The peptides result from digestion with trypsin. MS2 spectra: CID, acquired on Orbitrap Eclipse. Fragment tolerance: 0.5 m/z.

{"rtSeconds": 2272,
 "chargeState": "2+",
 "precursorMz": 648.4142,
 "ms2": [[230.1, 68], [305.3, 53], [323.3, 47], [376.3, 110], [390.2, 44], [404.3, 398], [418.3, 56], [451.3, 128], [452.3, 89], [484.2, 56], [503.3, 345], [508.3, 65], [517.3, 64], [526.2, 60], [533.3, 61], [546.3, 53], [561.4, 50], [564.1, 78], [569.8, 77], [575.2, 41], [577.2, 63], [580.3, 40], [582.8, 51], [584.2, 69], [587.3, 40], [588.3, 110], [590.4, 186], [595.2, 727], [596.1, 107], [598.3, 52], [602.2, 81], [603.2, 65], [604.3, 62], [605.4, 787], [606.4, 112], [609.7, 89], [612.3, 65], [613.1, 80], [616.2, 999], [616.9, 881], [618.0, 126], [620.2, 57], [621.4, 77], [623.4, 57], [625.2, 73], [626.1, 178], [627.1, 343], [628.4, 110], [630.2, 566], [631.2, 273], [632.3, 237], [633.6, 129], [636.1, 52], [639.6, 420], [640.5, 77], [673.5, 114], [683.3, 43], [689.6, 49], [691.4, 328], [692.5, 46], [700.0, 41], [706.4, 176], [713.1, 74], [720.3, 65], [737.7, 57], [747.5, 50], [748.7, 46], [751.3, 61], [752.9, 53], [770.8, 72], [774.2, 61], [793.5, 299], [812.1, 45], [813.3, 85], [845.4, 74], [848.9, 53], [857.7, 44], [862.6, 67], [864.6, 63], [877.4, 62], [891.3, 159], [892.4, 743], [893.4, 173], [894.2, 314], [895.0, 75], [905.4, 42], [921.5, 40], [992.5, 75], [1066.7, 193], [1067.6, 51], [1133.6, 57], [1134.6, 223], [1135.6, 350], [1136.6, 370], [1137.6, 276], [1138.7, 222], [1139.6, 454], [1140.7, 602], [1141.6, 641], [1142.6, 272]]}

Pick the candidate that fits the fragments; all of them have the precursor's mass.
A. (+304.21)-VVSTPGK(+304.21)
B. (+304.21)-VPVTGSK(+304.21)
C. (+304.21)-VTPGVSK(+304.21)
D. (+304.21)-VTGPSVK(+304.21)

A: (+304.21)-VVSTPGK(+304.21). b and y ions matched: 11 for A, 5 for B, 5 for C and 4 for D.

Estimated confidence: almost certain, 99%
Fragment annotation:
605.4,y3
892.4,y6
639.6,prec-H2O²⁺
404.3,b1
503.3,b2
691.4,b4
793.5,y5
590.4,b3
706.4,y4
893.4,y6 M+1
451.3,y1
606.4,y3 M+1
588.3,y3-NH3
376.3,a1
845.4,b6
508.3,y2
692.5,b4 M+1